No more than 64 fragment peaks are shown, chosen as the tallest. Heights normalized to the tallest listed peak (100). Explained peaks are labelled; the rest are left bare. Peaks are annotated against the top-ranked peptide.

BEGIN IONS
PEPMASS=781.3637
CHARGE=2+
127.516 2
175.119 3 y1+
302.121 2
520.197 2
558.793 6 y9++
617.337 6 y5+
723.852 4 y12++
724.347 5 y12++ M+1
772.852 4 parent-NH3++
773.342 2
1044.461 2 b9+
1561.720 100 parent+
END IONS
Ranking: {"DQSDREVDVTQNR": "90%"}
Elemental formula: C60H100N22O27
Monoisotopic mass: 1560.7128 Da
Backbone bonds with an ion: 5 of 12
Order not shown by the fragments: Q2-D4, R5-D8, T10-N12

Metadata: In terms of species, the sample is from Arabidopsis thaliana. Recorded for this sample: material: seedlings; time: 14 days; extract: anti-GFP co-immunoprecipitate. The peptides result from digestion with trypsin. The mass spectrometer used for acquisition was Q Exactive. Where isotope peaks gave a fragment's charge, it was converted to its singly charged m/z.